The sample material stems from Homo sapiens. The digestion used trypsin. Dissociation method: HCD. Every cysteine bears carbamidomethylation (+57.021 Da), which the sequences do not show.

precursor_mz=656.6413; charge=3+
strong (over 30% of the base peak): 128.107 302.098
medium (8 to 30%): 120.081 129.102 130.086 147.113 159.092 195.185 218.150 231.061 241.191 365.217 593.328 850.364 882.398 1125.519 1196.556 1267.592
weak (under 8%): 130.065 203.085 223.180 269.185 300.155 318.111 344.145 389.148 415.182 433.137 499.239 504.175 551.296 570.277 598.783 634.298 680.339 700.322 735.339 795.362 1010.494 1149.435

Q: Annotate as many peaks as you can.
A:
- 147.113: y1
- 218.150: y2
- 365.217: y3
- 551.296: y4
- 680.339: y5
- 795.362: y6
- 882.398: y7
- 1010.494: y8
- 1125.519: y9
- 1196.556: y10
- 598.783: y10 2+
- 1267.592: y11
- 634.298: y11 2+
- 735.339: y13 2+
- 850.364: y15 2+
- 269.185: b2
- 499.239: b4
- 570.277: b5
- 129.102: y1-H2O
- 130.086: y1-NH3
- 128.107: a1
- 241.191: a2
- 203.085: int AM
- 231.061: int DD
- 302.098: int DDA
- 318.111: int DAM
- 344.145: int LDD
- 389.148: int DAMA
- 415.182: int LDDA
- 433.137: int DDAM
- 120.081: imm F
- 159.092: imm W

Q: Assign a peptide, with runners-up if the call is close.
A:
1. (ac)-LLDDAMAADKSDEWFAK, probability 99%

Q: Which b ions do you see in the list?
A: b2, b4 and b5.

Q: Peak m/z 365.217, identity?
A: Assignment for m/z 365.217: y3, i.e. the last 3 residues (FAK), charge 1+.